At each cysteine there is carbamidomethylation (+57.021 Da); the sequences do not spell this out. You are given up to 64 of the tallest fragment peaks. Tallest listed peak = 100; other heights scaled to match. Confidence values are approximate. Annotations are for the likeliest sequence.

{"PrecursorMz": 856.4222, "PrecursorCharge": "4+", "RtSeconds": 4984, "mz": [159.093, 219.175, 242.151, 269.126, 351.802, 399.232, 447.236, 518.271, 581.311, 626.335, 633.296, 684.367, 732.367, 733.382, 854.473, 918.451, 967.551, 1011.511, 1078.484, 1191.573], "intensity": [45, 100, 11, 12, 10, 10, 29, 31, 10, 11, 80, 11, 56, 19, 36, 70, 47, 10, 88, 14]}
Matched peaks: y4 (447.236), y5 +A (518.271), y6 +D (633.296), y7 +V (732.367), y8 +W (918.451), y9 +C (1078.484), y10 +L (1191.573), b6 (684.367), b8 +LG (854.473), b9 +L (967.551), int. QL (242.151), int. PNG (269.126), imm. W (159.093)
Ranking:
* ILVQDDLGLPNGLTFDAFSSQLCWVDAGTNR - 0.90
Modifications: only the fixed ones
Elemental formula: C151H232N40O49S
Intensity explained: 76%
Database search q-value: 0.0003
Order not fixed by the main ion series: I1-D6, L7-G8, P10-Q21, G28-R31

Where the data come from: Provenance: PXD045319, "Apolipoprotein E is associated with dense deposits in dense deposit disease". Organism of origin: Homo sapiens. Conditions of this sample: material: laser-microdissected glomeruli (FFPE kidney biopsy); clinical group: dense deposit disease. For digestion, trypsin was used.